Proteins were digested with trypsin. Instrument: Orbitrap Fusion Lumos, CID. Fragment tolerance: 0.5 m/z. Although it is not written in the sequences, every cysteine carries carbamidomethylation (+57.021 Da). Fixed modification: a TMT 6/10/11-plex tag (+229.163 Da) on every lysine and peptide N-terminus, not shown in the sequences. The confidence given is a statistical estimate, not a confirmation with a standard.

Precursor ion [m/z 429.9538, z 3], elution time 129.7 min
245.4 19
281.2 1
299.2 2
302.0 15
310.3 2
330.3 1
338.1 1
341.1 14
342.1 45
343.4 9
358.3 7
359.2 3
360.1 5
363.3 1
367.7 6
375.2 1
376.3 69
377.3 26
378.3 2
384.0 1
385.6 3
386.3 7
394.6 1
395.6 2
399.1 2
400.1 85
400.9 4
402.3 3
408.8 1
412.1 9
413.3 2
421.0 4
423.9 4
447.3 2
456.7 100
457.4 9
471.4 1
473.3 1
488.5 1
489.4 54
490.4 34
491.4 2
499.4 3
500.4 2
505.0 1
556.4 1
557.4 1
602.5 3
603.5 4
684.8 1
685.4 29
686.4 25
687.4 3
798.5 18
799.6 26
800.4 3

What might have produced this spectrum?
LM(+15.99)VPLLK
Confidence in the match: 95%

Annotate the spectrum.
y2^2 245.4; y3^2 302.0; b1 or b4^2 343.4; y1-18 358.3; y1 376.3; y5^2 or b5^2 400.1; b6^2 456.7; y2 489.4; y3 602.5; y5 798.5; b5 799.6; b5 iso1 800.4

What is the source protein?
Importin-5 (IPO5, O00410), residues 706 to 712 (not unique: other genes encoding it, 1).

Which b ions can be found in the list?
b5 and b6.

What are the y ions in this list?
y1, y2, y3 and y5.